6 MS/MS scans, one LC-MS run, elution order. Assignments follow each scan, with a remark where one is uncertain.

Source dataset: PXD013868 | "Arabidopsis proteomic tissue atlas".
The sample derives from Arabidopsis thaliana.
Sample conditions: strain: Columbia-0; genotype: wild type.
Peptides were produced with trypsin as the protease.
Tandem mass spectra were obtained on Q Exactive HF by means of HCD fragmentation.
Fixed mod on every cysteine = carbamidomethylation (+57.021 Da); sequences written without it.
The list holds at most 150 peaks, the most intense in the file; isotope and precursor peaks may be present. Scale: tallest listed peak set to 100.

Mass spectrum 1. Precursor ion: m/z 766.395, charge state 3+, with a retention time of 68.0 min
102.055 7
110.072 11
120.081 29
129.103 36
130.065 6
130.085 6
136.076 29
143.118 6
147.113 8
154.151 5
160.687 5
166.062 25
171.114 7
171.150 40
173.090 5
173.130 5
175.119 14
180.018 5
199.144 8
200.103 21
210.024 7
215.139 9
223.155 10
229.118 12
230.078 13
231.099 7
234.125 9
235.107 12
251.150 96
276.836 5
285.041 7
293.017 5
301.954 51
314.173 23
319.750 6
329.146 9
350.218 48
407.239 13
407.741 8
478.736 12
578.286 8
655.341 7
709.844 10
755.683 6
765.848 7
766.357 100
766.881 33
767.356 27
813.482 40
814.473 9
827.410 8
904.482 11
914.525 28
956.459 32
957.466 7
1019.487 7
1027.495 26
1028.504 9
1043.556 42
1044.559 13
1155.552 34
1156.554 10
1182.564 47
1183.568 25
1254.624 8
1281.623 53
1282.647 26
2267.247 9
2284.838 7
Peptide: KPIEETEEAQVETPEVVEIK, 0.90
PTMs: none
Matched intensity: 29%
Protein match: Cytosolic calcium-binding protein 1 (CCaP1, Q9SXE9)
Termini: one end was not made by the enzyme
Fragment assignments:
y1 147.113
y7 813.482
y7++ 407.239
y8 914.525
y9 1043.556
b7 827.410
b8 956.459
b8++ 478.736
b9 1027.495
b10 1155.552
b10++ 578.286
b11 1254.624
b18++ 1019.487
y1-H2O 129.103
y1-NH3 130.085
int. EAQ 329.146
immonium E 102.055
y7++ isotope 407.741
b8 isotope 957.466
b9 isotope 1028.504
y9 isotope 1044.559
b10 isotope 1156.554

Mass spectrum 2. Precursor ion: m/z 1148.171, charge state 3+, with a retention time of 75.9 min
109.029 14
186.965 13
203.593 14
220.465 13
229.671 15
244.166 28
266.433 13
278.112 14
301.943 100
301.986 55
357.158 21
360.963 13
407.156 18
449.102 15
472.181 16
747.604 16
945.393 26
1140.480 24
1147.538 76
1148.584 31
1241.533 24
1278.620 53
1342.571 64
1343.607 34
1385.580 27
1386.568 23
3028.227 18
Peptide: NNQTDHSFPTDQPMQDAAVTTTDMDISESSR with an M+3 precursor, 0.60
Fragment assignments:
y10 1140.480
y11 1241.533
y12 1342.571
b3 357.158
b12 1385.580

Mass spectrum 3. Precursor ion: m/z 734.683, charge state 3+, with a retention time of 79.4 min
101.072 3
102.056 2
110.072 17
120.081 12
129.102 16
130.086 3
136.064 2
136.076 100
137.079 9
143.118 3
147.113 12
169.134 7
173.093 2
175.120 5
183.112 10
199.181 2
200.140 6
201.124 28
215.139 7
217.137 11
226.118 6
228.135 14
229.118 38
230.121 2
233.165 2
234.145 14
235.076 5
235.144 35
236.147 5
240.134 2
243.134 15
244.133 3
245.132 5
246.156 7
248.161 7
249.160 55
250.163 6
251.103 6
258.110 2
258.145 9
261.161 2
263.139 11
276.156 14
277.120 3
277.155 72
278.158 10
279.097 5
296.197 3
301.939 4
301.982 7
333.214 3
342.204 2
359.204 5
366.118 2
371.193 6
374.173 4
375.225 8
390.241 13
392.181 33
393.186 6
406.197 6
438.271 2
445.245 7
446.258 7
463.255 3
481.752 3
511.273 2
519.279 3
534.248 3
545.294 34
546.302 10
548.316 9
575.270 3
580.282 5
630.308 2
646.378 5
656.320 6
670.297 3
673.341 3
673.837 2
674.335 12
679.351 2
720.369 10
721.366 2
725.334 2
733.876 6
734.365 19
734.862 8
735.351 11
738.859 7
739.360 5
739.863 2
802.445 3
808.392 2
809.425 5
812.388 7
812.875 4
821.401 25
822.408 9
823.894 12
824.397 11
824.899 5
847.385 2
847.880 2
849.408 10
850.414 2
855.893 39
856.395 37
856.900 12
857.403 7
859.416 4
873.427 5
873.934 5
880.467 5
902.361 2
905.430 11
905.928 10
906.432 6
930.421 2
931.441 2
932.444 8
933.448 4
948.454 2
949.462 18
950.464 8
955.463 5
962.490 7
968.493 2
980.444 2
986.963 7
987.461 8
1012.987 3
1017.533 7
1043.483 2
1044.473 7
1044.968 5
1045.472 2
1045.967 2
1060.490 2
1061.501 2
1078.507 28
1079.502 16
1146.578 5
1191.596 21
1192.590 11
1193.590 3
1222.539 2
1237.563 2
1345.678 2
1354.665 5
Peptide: LDYVSM[Oxidation]MAQEHAYSLAVEK with an M+1 precursor, 0.85; or LDYVSMM[Oxidation]AQEHAYSLAVEK with an M+1 precursor, 0.10
The fragments leave the site open.
PTMs: oxidation on M6
Matched intensity: 41%
Fragment assignments under the best match:
y1 147.113
y2 276.156
y3 375.225
y4 446.258
y6 646.378
y8 880.467
y9 1017.533
y10 1146.578
y12 1345.678
y12++ 673.341
y13++ 738.859
y14++ 812.388
y15++ 855.893
y16++ 905.430
y17++ 986.963
y18++ 1044.473
b2 229.118
b3 392.181
y1-H2O 129.102
y1-NH3 130.086
y2-H2O 258.145
y15-CH4SO++ 823.894
y15-NH3++ 847.385
y16-CH4SO++ 873.427
b3-H2O 374.173
a2 201.124
int. SM[Oxidation]M 366.118
immonium Q 101.072
immonium E 102.056
immonium H 110.072
immonium Y 136.076
immonium Y isotope 137.079
b2 isotope 230.121
b3 isotope 393.186
y12++ isotope 673.837
y13++ isotope 739.360
y13++ 2nd isotope 739.863
y15-CH4SO++ isotope 824.397
y15-CH4SO++ 2nd isotope 824.899
y15-NH3++ isotope 847.880
y15++ isotope 856.395
y15++ 2nd isotope 856.900
y15++ 3rd isotope 857.403
y16-CH4SO++ isotope 873.934
y16++ isotope 905.928
y16++ 2nd isotope 906.432
y17++ isotope 987.461
y18++ isotope 1044.968
y18++ 2nd isotope 1045.472
y18++ 3rd isotope 1045.967

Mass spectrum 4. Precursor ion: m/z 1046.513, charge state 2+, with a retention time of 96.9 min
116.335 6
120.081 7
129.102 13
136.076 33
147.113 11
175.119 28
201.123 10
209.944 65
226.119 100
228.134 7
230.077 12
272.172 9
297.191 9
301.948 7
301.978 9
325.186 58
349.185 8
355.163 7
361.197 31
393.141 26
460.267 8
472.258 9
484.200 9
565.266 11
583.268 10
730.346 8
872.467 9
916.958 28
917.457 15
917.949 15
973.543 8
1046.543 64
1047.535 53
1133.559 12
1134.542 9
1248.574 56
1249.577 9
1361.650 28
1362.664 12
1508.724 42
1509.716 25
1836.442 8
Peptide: EEPQVFIDCTGNLQVWR with an M+1 precursor, 0.90
PTMs: only the fixed ones
Matched intensity: 58%
Fragment assignments:
y1 175.119
y2 361.197
y3 460.267
y7 872.467
y9 1133.559
y10 1248.574
y11 1361.650
y12 1508.724
y15++ 916.958
b4 484.200
b5 583.268
b6 730.346
b5-H2O 565.266
int. PQ 226.119
int. QV 228.134
int. PQV 325.186
int. EPQ 355.163
int. PQVF 472.258
immonium F 120.081
y15++ isotope 917.457
y10 isotope 1249.577
y11 isotope 1362.664
y12 isotope 1509.716

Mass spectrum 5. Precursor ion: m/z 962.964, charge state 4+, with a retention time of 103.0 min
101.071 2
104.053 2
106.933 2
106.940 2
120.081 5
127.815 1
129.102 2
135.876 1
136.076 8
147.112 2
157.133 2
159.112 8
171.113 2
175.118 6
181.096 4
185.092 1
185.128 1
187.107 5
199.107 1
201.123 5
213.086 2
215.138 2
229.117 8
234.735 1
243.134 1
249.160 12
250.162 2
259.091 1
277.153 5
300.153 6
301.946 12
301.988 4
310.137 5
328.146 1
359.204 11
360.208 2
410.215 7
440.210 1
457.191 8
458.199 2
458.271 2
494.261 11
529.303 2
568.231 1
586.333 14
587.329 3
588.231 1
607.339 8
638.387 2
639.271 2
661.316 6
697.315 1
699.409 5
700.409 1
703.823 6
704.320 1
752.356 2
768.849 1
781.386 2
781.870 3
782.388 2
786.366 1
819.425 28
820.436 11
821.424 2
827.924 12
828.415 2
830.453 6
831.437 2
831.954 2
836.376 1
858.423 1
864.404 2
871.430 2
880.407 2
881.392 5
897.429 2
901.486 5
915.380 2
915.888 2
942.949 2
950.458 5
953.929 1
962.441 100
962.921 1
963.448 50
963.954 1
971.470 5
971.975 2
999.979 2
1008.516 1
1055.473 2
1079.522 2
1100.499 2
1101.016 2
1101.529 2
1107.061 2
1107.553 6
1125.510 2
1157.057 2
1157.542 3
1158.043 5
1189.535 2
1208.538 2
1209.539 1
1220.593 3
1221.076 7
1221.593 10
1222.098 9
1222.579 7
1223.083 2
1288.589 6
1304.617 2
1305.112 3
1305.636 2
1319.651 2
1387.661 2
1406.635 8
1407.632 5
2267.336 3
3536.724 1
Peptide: SVVGDLTHTYFVGNAPMAHMAIQPTEEMPDLPSYK with an M+2 precursor, 0.90; or SVVGDLTHTYFVGN[Deamidated]APMAHMAIQPTEEMPDLPSYK with an M+1 precursor, 0.05
A deamidated peptide is hard to tell from a heavier isotope of the unmodified one.
PTMs: none
Matched intensity: 30%
Fragment assignments under the best match:
y1 147.112
y3++ 199.107
y4 494.261
y5 607.339
y7 819.425
y7++ 410.215
y8 950.458
y9 1079.522
y10 1208.538
y12 1406.635
y12++ 703.823
y21+++ 786.366
y25++ 1387.661
b2 187.107
b11 1220.593
b12 1319.651
b15++ 781.386
b21++ 1100.499
b22++ 1157.057
b23++ 1221.076
y1-H2O 129.102
b5-H2O 440.210
a2 159.112
int. PTE-H2O 310.137
int. PTE 328.146
int. PTEE 457.191
int. PMAHM 568.231
int. PTEEM 588.231
int. PMAHMA 639.271
immonium Q 101.071
immonium M 104.053
immonium F 120.081
immonium Y 136.076
y12++ isotope 704.320
y7 isotope 820.436
y10 isotope 1209.539
b11 isotope 1221.593
y12 isotope 1407.632

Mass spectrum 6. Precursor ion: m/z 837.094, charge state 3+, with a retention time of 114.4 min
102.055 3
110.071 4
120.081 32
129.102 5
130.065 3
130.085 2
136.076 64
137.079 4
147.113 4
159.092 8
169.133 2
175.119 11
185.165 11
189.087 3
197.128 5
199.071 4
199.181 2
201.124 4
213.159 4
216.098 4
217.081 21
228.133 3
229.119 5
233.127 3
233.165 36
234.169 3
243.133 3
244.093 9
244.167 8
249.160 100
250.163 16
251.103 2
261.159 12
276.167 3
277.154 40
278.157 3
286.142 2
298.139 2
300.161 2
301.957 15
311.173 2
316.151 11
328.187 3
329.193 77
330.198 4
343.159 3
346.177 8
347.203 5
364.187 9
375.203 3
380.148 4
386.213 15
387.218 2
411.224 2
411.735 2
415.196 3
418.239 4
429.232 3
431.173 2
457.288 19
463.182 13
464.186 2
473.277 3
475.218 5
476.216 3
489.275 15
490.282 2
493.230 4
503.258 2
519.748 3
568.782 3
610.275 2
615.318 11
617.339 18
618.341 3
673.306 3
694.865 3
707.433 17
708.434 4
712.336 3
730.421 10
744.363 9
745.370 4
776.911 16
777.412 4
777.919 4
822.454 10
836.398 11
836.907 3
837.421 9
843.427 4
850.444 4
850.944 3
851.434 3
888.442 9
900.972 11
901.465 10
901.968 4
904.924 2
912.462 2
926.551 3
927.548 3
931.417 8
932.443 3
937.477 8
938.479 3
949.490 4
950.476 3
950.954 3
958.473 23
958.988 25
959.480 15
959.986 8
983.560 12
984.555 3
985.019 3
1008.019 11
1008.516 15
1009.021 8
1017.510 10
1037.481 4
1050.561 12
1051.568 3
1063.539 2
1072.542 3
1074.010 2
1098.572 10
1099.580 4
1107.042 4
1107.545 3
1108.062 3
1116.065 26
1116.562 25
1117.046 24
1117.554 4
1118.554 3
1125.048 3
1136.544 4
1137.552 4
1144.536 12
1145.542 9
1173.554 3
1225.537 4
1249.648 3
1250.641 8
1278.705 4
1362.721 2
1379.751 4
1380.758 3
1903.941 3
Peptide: LYSEVDTFFQNILDDHLKPGR with an M+2 precursor, 0.99
PTMs: none
Matched intensity: 53%
Fragment assignments:
y1 175.119
y3 329.193
y4 457.288
y6 707.433
y7 822.454
y7++ 411.735
y8 937.477
y9 1050.561
y13++ 776.911
y14++ 850.444
y15++ 900.972
y17++ 1008.019
y18++ 1072.542
y19++ 1116.065
b2 277.154
b3 364.187
b4 493.230
y12-NH3++ 694.865
y16-H2O++ 949.490
y18-H2O++ 1063.539
y19-H2O++ 1107.042
b3-H2O 346.177
b4-H2O 475.218
a2 249.160
int. SE-CO 189.087
int. SE-H2O 199.071
int. EV-CO 201.124
int. SE 217.081
int. NI 228.133
int. EV 229.119
int. YS 251.103
int. SEV-H2O 298.139
int. SEV 316.151
int. SEVD 431.173
int. FQNI 503.258
immonium E 102.055
immonium H 110.071
immonium F 120.081
immonium Y 136.076
immonium Y isotope 137.079
a2 isotope 250.163
b2 isotope 278.157
y3 isotope 330.198
y6 isotope 708.434
y13++ isotope 777.412
y13++ 2nd isotope 777.919
y14++ isotope 850.944
y8 isotope 938.479
y17++ isotope 1008.516
y17++ 2nd isotope 1009.021
y9 isotope 1051.568
y19-H2O++ isotope 1107.545
y19++ isotope 1116.562